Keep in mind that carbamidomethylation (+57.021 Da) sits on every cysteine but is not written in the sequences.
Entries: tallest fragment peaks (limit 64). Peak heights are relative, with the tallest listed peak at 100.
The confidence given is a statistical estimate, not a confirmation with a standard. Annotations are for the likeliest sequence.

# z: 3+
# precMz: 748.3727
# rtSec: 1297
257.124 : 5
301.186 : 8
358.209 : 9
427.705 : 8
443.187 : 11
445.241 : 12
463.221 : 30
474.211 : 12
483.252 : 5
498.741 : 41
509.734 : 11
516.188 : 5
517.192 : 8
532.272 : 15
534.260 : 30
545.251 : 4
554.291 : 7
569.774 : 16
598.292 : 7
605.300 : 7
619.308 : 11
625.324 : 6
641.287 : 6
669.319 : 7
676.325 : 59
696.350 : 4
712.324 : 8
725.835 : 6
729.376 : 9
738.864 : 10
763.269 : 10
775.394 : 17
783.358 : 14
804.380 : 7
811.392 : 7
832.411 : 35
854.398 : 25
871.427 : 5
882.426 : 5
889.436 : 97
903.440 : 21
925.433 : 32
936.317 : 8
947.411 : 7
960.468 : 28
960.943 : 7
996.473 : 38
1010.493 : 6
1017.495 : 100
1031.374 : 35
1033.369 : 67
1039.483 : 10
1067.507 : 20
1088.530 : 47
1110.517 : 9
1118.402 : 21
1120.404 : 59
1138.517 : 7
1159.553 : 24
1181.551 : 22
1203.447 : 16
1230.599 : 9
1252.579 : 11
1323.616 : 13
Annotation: none
Potential peptides: none found
Precursor neutral mass: 2242.096 Da

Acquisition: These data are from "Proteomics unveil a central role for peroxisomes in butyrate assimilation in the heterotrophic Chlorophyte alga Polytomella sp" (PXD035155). The sample derives from Polytomella sp. SAG 198.80. The study asks which metabolic pathways let the non-photosynthetic green alga Polytomella sp. assimilate butyrate, a volatile fatty acid found in dark fermentation effluents. Cells were grown on acetate or butyrate at 1 gC/L, sampled in exponential phase and compared by label-free quantitative proteomics, with three biological replicates per carbon source. The peptides result from digestion with trypsin. Instrument | Q Exactive HF.